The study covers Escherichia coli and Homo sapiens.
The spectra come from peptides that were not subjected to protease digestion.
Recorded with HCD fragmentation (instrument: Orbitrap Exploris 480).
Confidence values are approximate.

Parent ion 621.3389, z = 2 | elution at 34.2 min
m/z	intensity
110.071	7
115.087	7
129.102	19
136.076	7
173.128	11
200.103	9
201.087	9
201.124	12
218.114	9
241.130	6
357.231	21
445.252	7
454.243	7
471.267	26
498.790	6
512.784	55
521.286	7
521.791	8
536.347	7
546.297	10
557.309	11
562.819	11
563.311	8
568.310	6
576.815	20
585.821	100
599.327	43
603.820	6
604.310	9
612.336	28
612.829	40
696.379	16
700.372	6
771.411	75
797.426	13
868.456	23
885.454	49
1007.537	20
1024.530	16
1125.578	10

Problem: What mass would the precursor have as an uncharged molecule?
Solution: 1240.663 Da, obtained as 2 × (m/z − 1.00728).

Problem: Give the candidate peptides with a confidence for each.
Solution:
1) VTRNPQTARQA | 0.99

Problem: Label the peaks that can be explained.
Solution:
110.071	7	?
115.087	7	?
129.102	19	?
136.076	7	?
173.128	11	a2
200.103	9	y2-H2O
201.087	9	y2-NH3
201.124	12	b2
218.114	9	y2
241.130	6	?
357.231	21	?
445.252	7	y4
454.243	7	b4-NH3
471.267	26	b4
498.790	6	?
512.784	55	b9++
521.286	7	y9++
521.791	8	y9++ iso1
536.347	7	?
546.297	10	y5
557.309	11	?
562.819	11	?
563.311	8	?
568.310	6	?
576.815	20	b10++
585.821	100	?
599.327	43	?
603.820	6	?
604.310	9	?
612.336	28	precursor-H2O++
612.829	40	precursor-NH3++
696.379	16	b6
700.372	6	?
771.411	75	y7
797.426	13	b7
868.456	23	b8
885.454	49	y8
1007.537	20	b9-NH3
1024.530	16	y9-NH3
1125.578	10	y10-NH3

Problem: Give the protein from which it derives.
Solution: Pyruvate kinase PKM (PKM, P14618, Homo sapiens), residues 453 to 463.